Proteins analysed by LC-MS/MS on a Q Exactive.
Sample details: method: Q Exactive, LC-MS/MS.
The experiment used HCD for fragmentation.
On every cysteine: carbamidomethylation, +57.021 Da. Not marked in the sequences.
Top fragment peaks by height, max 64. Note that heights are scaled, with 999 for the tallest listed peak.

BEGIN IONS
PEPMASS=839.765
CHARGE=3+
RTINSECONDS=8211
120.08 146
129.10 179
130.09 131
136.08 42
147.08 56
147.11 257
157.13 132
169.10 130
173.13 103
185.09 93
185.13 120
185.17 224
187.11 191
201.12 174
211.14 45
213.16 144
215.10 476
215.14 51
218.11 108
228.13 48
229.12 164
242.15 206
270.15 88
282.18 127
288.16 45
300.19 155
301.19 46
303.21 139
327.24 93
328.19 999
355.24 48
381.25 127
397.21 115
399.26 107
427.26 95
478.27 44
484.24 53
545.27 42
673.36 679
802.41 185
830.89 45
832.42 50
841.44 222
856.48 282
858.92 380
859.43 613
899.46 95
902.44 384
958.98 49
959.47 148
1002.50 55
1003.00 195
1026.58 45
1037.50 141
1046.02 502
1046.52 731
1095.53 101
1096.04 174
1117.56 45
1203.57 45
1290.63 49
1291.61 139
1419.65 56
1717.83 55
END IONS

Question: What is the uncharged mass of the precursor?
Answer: A neutral mass of 2516.273 Da follows from (m/z − 1.00728) × 3.

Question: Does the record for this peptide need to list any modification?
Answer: No.

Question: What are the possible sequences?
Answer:
  VDLVSSLSPSLESSSQVEPGTDRK (99%)

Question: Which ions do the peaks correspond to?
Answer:
* 129.10 = y1-18
* 130.09 = y1-17
* 147.11 = y1
* 173.13 = SL-28 internal
* 185.09 = SP internal
* 185.17 = LV-28 internal
* 187.11 = a2
* 201.12 = SL internal
* 213.16 = LV internal
* 215.10 = b2
* 228.13 = QV internal
* 229.12 = DL internal
* 270.15 = SSL-18 internal
* 288.16 = SSL internal
* 300.19 = a3
* 303.21 = y2
* 328.19 = b3
* 399.26 = a4
* 427.26 = b4
* 673.36 = y6
* 802.41 = y7
* 858.92 = y16^2
* 859.43 = y16^2 M+1
* 902.44 = y17^2
* 958.98 = y18^2
* 1002.50 = y19^2
* 1037.50 = y20-17^2
* 1046.02 = y20^2
* 1046.52 = y20^2 M+1
* 1095.53 = y21^2
* 1096.04 = y21^2 M+1
* 1290.63 = y12
* 1419.65 = y13

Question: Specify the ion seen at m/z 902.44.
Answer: The peak at m/z 902.44 is assigned to y17^2, which represents the last 17 residues (SPSLESSSQVEPGTDRK), charge 2+.

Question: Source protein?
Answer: Enoyl-CoA delta isomerase 2 (ECI2, O75521), residues 112 to 135.

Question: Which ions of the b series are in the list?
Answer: b2, b3 and b4.